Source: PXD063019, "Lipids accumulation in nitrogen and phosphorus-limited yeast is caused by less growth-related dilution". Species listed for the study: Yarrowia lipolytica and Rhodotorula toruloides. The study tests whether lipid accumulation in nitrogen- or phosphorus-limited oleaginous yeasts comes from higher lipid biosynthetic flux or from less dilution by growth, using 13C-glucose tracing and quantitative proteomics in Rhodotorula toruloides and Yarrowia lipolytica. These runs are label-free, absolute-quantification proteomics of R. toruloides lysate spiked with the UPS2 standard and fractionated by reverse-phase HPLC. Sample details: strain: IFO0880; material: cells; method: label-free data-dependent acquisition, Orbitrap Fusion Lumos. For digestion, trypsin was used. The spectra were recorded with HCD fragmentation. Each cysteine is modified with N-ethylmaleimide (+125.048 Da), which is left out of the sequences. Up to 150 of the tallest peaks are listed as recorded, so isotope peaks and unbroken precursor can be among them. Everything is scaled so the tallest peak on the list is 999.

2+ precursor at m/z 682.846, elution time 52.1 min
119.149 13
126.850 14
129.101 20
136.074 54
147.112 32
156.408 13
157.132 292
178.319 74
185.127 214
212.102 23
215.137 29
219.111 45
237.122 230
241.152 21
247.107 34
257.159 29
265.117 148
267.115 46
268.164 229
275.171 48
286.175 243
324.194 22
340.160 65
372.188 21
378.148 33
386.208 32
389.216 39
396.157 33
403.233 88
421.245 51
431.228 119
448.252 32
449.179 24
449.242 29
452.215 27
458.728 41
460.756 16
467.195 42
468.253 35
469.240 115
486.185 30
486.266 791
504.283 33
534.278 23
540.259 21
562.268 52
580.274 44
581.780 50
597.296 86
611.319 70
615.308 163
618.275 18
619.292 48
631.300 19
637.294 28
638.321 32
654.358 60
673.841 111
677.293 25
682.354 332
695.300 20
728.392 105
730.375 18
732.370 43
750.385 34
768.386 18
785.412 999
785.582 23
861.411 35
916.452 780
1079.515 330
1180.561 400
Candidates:
* ALTYMGLEPNQK (99%)
Modified residues: none
Molecular formula: C60H97N15O19S
Matched intensity: 84%
Order not fixed by the main ion series: A1-L2
What each peak is: y1-H2O 129.101; immonium Y 136.074; y1 147.112; a2 157.132; b2 185.127; int PN 212.102; int LT 215.137; int TY-CO 237.122; int TY-H2O 247.107; y2-H2O 257.159; int TY 265.117; b3-H2O 268.164; y2 275.171; b3 286.175; int PNQ 340.160; y3-NH3 372.188; int TYM-H2O 378.148; y3 389.216; int TYM 396.157; a4 421.245; b4-H2O 431.228; b4 449.242; y8^2 458.728; y4-H2O 468.253; y4-NH3 469.240; y4 486.266; y9^2 540.259; b5-H2O 562.268; b5 580.274; y10-H2O^2 581.780; y5-H2O 597.296; y5 615.308; b6-H2O 619.292; b6 637.294; y11-H2O^2 638.321; prec-H2O^2 673.841; y6 728.392; b7-H2O 732.370; b7 750.385; y7-NH3 768.386; y7 785.412; b8-H2O 861.411; y8 916.452; y9 1079.515; y10 1180.561